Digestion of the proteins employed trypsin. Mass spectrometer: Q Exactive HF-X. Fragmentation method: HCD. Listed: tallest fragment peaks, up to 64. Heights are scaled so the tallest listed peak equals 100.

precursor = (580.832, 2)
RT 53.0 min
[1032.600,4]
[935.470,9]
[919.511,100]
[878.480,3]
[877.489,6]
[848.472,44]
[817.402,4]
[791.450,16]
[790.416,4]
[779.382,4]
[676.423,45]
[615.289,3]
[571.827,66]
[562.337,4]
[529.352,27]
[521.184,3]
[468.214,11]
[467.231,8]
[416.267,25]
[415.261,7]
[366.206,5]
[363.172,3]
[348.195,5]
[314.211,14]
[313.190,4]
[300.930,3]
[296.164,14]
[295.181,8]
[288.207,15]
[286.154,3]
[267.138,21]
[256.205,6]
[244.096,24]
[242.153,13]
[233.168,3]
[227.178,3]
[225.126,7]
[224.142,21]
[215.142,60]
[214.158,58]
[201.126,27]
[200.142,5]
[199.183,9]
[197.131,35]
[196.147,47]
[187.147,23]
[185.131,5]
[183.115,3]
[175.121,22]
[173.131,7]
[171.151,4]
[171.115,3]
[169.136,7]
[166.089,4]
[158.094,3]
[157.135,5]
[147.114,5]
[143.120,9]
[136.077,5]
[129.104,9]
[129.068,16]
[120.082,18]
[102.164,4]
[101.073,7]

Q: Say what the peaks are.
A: 101.073: a(1); 120.082: Imm-F; 129.068: internal AG; 157.135: internal IA-CO; 158.094: y(1)-NH3; 175.121: y(1); 185.131: internal IA; 214.158: a(2); 224.142: b(2)-H2O; 225.126: b(2)-NH3; 242.153: b(2); 244.096: internal AGD; 288.207: y(2); 295.181: b(3)-H2O; 296.164: b(3)-NH3; 313.190: b(3); 416.267: y(3); 467.231: b(5)-H2O; 468.214: b(5)-NH3; 529.352: y(4); 571.827: parent-H2O^2+; 615.289: b(6)-NH3; 676.423: y(5); 791.450: y(6); 848.472: y(7); 919.511: y(8); 1032.600: y(9)

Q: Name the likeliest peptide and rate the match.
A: QIAGDFLQLR 99%

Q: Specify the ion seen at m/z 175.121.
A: That's y(1) at m/z 175.121, in other words the last residue (R), charge 1+.

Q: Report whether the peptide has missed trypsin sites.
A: Zero.

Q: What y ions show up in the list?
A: y1, y2, y3, y4, y5, y6, y7, y8 and y9.

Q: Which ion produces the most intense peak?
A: m/z 919.511 is assigned as y(8), that is, the last 8 residues (AGDFLQLR), charge 1+.